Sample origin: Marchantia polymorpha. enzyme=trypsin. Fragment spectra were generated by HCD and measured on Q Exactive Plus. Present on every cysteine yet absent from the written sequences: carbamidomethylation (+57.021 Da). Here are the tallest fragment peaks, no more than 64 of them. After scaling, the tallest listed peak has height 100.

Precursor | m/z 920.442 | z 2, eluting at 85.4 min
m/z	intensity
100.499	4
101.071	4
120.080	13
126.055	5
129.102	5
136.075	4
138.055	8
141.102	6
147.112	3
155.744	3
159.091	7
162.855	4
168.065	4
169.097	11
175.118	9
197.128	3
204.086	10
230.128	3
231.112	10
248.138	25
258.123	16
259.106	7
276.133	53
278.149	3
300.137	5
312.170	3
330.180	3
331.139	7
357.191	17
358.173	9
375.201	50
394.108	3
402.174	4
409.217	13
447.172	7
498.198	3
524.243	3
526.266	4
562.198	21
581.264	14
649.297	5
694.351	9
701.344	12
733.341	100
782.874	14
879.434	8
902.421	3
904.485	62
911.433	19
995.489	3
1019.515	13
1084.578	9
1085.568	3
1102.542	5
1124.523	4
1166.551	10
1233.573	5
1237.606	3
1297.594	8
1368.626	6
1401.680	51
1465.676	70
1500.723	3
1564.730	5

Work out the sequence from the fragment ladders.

Neutral mass 1838.869 Da (precursor m/z 920.442, 2+).

y series, C-terminal residue first, counted from water plus a proton (19.018):
y1 175.118: +156.100 = R
y3 409.217: +234.099 = perhaps A + Y, or F + S, or H + P (order unknown)
y4 524.243: +115.026 = D
y5 581.264: +57.021 = G
y6 694.351: +113.087 = L/I
y8 904.485: +210.134 = perhaps L/I + P (order unknown)
y9 1019.515: +115.030 = D
y10 1166.551: +147.036 = M(+15.99)
y11 1297.594: +131.043 = M
y12 1368.626: +71.032 = A
y13 1465.676: +97.050 = P
y14 1564.730: +99.054 = V
From the final y ion to the full peptide (MH+): 275.15 = perhaps F + K, or F + Q, or K + M(+15.99) (order unknown)

In the b series, reading runs from the N-terminus and begins at a proton (1.007):
b2 276.133: +275.126 = perhaps F + Q, or K + M(+15.99) (order unknown)
b3 375.201: +99.068 = V

Together the steps give (275.126 Da)VPAMM[+15.9949]D(210.134 Da)LGD(234.099 Da)R, with each open stretch written as its mass. Each L may be isoleucine.

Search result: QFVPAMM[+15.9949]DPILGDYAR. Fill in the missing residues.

Gap 275.126 -> QF (275.127)
Gap 210.134 -> PI (210.137)
Gap 234.099 -> YA (234.100)
The peptide's calculated mass is 1838.870 Da.

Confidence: very high, 98%
Fragment assignments: 101.071 -> a1, 120.080 -> imm F, 136.075 -> imm Y, 141.102 -> int PA-CO, 169.097 -> int PA, 175.118 -> y1, 197.128 -> int VP, 248.138 -> a2, 258.123 -> b2-H2O, 259.106 -> b2-NH3, 276.133 -> b2, 300.137 -> int PAM, 357.191 -> b3-H2O, 358.173 -> b3-NH3, 375.201 -> b3, 394.108 -> int MM[+15.9949]D, 409.217 -> y3, 447.172 -> int PAMM[+15.9949], 524.243 -> y4, 526.266 -> b5-NH3, 562.198 -> int PAMM[+15.9949]D, 581.264 -> y5, 649.297 -> y11 2+, 694.351 -> y6, 701.344 -> y13-CH4SO 2+, 733.341 -> y13 2+, 782.874 -> y14 2+, 904.485 -> y8, 911.433 -> parent-H2O 2+, 1019.515 -> y9, 1102.542 -> y10-CH4SO, 1166.551 -> y10, 1297.594 -> y11, 1368.626 -> y12, 1401.680 -> y13-CH4SO, 1465.676 -> y13, 1564.730 -> y14